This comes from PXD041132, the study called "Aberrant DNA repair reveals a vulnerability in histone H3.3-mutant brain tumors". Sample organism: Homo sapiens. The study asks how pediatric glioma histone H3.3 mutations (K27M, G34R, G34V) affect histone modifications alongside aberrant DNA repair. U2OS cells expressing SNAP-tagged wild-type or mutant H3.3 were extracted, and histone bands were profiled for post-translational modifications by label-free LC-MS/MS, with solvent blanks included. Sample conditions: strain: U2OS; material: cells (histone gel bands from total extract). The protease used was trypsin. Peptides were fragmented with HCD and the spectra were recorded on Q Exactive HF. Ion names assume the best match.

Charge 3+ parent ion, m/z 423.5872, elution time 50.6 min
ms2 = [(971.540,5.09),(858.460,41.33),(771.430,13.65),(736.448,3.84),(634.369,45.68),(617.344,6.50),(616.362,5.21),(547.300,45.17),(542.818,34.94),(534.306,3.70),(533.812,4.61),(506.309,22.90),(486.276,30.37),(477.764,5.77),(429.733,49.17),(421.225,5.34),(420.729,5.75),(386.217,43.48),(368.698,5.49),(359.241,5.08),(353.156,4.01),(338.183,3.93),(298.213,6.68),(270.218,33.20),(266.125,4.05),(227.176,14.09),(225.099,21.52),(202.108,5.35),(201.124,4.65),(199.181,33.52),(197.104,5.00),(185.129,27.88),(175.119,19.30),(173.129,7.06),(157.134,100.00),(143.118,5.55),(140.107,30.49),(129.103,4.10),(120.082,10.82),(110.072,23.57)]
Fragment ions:
  175.119 y1
  359.241 y2
  506.309 y3
  634.369 y4
  771.430 y5
  386.217 y5²⁺
  858.460 y6
  429.733 y6²⁺
  971.540 y7
  486.276 y7²⁺
  542.818 y8²⁺
  185.129 b2
  298.213 b3
  616.362 y4-H2O
  617.344 y4-NH3
  420.729 y6-H2O²⁺
  421.225 y6-NH3²⁺
  477.764 y7-NH3²⁺
  533.812 y8-H2O²⁺
  534.306 y8-NH3²⁺
  157.134 a2
  270.218 a3
  173.129 internal LS-CO
  197.104 internal SH-CO
  199.181 internal LL-CO
  201.124 internal LS
  225.099 internal SH
  227.176 internal LL
  266.125 internal HQ
  338.183 internal LSH
  353.156 internal SHQ
  110.072 imm H
  120.082 imm F
Candidates, best first:
* ALLLSHQFK[Propionyl]R, 90%
PTMs: propionylation on K9
Calculated mass: 1267.7401 Da
Bonds covered: 8 of 9
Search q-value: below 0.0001
Source protein: Transmembrane protein 201 (TMEM201, Q5SNT2)
Taxon: Homo sapiens
Measured neutral mass: 1267.740 Da